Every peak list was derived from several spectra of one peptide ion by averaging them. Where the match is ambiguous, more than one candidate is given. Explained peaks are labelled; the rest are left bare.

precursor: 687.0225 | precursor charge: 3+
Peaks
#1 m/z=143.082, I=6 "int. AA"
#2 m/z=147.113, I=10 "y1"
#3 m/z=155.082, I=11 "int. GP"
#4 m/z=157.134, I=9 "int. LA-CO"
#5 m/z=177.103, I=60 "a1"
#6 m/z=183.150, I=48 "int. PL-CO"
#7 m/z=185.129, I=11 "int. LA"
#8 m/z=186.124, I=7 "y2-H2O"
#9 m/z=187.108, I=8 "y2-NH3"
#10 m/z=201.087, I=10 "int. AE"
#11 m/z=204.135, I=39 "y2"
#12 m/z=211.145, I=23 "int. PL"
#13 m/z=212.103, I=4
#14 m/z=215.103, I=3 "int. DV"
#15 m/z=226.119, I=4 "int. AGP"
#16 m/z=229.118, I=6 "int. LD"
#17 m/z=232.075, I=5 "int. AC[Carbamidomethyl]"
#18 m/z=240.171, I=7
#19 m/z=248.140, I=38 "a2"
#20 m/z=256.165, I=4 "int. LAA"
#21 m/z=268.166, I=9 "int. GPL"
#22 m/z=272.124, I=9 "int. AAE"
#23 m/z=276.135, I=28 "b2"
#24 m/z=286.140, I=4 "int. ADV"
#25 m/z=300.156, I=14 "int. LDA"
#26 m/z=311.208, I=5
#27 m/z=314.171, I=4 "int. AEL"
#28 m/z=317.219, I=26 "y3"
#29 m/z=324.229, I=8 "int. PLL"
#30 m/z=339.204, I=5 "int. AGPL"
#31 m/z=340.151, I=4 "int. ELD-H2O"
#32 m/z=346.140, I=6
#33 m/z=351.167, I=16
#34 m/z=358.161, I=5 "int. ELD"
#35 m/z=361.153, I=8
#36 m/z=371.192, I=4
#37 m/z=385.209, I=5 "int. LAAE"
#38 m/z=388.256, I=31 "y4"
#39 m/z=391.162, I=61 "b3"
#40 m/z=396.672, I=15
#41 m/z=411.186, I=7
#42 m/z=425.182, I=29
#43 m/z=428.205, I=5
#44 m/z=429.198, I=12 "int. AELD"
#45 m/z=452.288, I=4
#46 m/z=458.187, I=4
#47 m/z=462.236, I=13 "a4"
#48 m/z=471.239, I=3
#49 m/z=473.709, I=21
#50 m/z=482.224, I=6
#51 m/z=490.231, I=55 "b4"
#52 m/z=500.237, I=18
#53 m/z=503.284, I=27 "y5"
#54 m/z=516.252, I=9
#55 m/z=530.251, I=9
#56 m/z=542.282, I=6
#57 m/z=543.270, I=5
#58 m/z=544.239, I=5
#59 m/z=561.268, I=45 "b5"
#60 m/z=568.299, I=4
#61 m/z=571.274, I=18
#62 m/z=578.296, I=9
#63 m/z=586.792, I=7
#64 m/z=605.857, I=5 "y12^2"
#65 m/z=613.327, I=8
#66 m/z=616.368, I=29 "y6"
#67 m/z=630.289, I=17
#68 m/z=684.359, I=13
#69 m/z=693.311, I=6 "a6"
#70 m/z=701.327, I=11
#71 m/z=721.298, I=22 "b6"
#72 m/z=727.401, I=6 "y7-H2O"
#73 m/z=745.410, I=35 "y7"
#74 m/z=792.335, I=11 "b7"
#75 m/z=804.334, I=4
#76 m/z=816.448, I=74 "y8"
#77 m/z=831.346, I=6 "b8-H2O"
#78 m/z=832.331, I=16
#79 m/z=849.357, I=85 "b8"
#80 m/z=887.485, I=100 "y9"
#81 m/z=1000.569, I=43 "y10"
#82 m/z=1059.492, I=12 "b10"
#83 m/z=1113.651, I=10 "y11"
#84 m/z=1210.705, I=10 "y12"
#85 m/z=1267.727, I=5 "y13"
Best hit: [Carbamidomethyl]-FADVAC[Carbamidomethyl]AGPLLAAELDALGK
Confidence in the match: 95%
Modified residues: carbamidomethylation on the N-terminus and carbamidomethylation on C6; Elemental formula: C91H147N23O29S; Intensity explained: 79%; Backbone bonds with an ion: 18 of 19; Stretches of unproven order: F1-A2

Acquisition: The sample comes from Escherichia coli. Precursors were fragmented using HCD.